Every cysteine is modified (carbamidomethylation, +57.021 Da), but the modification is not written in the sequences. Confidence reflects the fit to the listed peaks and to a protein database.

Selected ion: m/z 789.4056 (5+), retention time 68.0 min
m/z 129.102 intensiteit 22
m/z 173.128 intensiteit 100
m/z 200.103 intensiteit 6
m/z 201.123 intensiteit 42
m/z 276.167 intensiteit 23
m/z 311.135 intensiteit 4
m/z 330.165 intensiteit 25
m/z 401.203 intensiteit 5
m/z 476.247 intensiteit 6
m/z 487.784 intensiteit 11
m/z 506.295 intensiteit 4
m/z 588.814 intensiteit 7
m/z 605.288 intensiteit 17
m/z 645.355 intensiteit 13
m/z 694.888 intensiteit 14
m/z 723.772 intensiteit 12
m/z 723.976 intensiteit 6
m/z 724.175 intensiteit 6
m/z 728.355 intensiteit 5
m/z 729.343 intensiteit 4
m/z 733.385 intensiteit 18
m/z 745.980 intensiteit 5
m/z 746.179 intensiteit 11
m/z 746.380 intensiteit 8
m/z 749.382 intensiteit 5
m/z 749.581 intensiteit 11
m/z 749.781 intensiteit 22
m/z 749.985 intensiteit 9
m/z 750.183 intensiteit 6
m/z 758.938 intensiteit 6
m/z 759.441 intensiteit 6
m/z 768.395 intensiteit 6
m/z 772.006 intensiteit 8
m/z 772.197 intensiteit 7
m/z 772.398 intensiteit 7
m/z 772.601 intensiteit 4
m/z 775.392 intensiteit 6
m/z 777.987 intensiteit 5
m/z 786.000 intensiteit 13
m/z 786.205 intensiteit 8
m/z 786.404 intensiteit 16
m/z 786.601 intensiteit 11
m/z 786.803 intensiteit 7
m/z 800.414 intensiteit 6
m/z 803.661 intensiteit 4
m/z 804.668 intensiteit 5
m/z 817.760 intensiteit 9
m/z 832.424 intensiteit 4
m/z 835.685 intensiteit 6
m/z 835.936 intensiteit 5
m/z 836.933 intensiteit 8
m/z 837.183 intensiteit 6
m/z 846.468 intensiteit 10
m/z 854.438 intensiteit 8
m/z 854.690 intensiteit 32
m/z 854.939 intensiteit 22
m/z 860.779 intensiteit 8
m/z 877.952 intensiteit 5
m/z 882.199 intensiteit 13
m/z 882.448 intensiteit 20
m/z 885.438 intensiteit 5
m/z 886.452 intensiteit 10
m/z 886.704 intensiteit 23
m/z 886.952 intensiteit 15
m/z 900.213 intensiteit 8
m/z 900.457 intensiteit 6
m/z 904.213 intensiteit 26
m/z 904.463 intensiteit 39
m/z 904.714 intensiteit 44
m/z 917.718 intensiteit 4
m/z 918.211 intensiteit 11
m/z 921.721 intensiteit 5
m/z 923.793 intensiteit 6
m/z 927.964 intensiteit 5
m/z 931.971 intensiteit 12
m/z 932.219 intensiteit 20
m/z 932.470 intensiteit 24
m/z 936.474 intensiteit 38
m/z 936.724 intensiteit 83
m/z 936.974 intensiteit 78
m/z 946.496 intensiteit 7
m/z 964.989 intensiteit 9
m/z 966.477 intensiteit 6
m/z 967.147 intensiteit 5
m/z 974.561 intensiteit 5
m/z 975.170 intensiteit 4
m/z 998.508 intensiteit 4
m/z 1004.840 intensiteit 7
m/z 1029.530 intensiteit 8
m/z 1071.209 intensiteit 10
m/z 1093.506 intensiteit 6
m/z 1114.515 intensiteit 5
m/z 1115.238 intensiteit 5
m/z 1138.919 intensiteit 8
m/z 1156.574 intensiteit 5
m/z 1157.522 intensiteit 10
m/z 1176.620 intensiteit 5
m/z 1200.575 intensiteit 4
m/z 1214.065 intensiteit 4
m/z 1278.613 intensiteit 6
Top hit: SLEAQAEKYSQKEDRYEEEIKVLSDKLKEAETR
Estimated confidence: 99%
Modifications: none; Precursor mass error: +1.5 ppm; Backbone bonds with an ion: 21 of 32; Neutral mass: 3941.992 Da; Residues whose order the peaks leave open: S1-L2, S10-K12, D14-E19, S24-D25, A30-E31, T32-R33
Fragment ions: 173.128 is a2 | 201.123 is b2 | 330.165 is b3 | 276.167 is y2 | 749.781 is y31(5+) M+2 | 733.385 is y6 | 605.288 is y5 | 786.404 is prec-NH3(5+) M+2 | 694.888 is y12(2+) | 645.355 is y11(2+) | 786.000 is prec-NH3(5+) | 487.784 is y8(2+) | 786.601 is prec-NH3(5+) M+3 | 749.581 is y31(5+) M+1 | 1157.522 is b19(2+) | 846.468 is y7 | 817.760 is y20(3+) | 749.985 is y31(5+) M+3 | 860.779 is y21(3+) | 1138.919 is y28(3+) | 786.205 is prec-NH3(5+) M+1 | 1029.530 is y25(3+) | 588.814 is y10(2+) | 759.441 is y13(2+) M+1 | 476.247 is y4 | 758.938 is y13(2+) | 401.203 is b4 | 885.438 is b22(3+) | 1176.620 is y10 | 974.561 is y8 | 1115.238 is y27(3+) | 749.382 is y31(5+) | 729.343 is b7 | 506.295 is y13(3+) | 975.170 is y24(3+) | 1214.065 is b20(2+)

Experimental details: Taxon: Homo sapiens. Experimental condition: clinical group: histologically normal; time: fetal; material: gut; extract: basic reversed-phase peptide fractionation; method: basic reversed-phase fractionation, LTQ Orbitrap Elite; fraction: 05. Digestion of the proteins employed trypsin. Fragment ions were generated by HCD.